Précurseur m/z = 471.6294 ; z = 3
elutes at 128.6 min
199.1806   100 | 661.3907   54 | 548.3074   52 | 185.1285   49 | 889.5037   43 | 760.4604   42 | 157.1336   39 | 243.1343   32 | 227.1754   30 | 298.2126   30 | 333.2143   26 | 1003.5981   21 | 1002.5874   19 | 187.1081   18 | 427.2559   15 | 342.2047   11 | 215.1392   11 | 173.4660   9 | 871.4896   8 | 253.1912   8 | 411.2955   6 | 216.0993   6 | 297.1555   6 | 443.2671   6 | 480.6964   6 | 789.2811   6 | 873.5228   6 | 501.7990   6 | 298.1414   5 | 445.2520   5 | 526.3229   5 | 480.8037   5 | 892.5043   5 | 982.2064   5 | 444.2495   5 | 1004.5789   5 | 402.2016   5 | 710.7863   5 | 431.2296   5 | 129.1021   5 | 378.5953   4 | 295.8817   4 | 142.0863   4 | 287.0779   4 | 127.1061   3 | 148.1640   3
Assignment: LIALLEVLSQK[Carboxymethyl]K
Probability correct: 0.50
Alternatives: LIALLEVLSQKK[Carboxymethyl] - 0.25
Peak identities, taking the likeliest candidate: {"a2": 199.1806, "y5": 661.3907, "y4": 548.3074, "internal IA": 185.1285, "y7": 889.5037, "y6": 760.4604, "internal IA-28": 157.1336, "internal LE": 243.1343, "b2": 227.1754, "b3": 298.2126, "y2": 333.2143, "y8+i": 1003.5981, "y8": 1002.5874, "internal ALLE": 427.2559, "internal LEV": 342.2047, "internal LE-28": 215.1392, "y7-18": 871.4896, "b4": 411.2955, "internal SQ": 216.0993, "y8^2": 501.7990, "y7^2": 445.2520, "y3-17": 444.2495, "internal SQK[Carboxymethyl]": 402.2016, "y1-18": 129.1021}

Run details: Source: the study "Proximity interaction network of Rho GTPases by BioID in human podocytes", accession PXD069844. organism=Homo sapiens. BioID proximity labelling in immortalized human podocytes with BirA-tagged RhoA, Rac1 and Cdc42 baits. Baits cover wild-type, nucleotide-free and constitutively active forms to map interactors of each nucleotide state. Proteolysis: trypsin. The instrument was Orbitrap Fusion.